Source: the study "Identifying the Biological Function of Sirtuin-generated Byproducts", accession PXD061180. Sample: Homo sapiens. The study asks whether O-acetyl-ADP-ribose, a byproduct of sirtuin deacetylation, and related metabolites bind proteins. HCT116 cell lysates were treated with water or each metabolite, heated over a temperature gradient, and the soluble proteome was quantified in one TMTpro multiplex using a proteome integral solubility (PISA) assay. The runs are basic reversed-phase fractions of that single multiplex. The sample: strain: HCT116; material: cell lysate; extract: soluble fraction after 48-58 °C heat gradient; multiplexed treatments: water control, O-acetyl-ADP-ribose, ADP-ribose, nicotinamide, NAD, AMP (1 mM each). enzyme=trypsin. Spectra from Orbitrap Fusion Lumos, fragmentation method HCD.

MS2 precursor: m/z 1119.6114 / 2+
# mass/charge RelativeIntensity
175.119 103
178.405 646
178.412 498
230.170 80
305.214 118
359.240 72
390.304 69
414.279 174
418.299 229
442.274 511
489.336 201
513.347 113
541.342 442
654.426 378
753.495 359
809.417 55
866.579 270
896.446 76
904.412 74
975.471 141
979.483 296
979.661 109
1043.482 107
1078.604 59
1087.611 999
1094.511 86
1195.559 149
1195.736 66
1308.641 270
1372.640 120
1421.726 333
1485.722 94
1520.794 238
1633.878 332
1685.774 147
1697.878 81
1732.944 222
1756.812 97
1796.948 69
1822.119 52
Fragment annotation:
  175.12 y1
  359.24 y3
  809.42 y7
  896.45 y8
  1043.48 y9
  1372.64 y12
  1485.72 y13
  1697.88 y15
  1796.95 y16
  442.27 b1
  541.34 b2
  654.43 b3
  753.50 b4
  866.58 b5
  979.66 b6
  1195.74 b8
  979.48 y9-CH4SO
  1094.51 y10-CH4SO
  1195.56 y11-CH4SO
  1308.64 y12-CH4SO
  1421.73 y13-CH4SO
  1520.79 y14-CH4SO
  1633.88 y15-CH4SO
  1732.94 y16-CH4SO
  414.28 a1
  513.35 a2
  1087.61 precursor-CH4SO^2+
  305.21 tag ion
Rank 1: [+304.2071]-HVLVILTDM[+15.9949]SSYAEALR
Assignment confidence: 0.99
Mods: a TMTpro tag on the N-terminus and oxidation on M9; Calculated mass: 2237.2050 Da; Cleavages seen: 11 of 16; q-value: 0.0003